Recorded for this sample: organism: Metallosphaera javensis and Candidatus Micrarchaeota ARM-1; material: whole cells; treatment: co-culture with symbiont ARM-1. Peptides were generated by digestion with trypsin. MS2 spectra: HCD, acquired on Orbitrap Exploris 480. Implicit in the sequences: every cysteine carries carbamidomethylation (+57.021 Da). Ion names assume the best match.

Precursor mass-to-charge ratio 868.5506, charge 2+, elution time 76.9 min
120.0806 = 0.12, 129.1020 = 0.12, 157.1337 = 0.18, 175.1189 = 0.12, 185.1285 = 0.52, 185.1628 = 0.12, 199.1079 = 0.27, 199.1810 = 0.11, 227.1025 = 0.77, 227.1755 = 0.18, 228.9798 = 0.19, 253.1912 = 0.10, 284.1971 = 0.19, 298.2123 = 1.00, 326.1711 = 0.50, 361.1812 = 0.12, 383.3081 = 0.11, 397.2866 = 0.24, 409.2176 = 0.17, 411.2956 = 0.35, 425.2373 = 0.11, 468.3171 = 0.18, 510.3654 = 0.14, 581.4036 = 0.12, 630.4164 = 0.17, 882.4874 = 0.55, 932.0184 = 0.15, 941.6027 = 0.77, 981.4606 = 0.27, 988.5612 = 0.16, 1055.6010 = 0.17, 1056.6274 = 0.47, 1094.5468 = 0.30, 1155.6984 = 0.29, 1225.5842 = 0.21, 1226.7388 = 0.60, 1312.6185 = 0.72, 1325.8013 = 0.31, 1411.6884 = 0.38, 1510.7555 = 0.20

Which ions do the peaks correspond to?
y(6) at 630.4164, y(9) at 941.6027, y(10) at 1056.6274, y(11) at 1155.6984, y(12) at 1226.7388, y(13) at 1325.8013, b(2) at 185.1285, b(3) at 298.2123, b(4) at 411.2956, b(5) at 510.3654, b(6) at 581.4036, y(1)-H2O at 129.1020, a(2) at 157.1337, int PT at 199.1079, int LL-CO at 199.1810, int LL at 227.1755, int LVA at 284.1971

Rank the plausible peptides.
ALLLVAVDPTITGVLIK
Posterior probability: 99%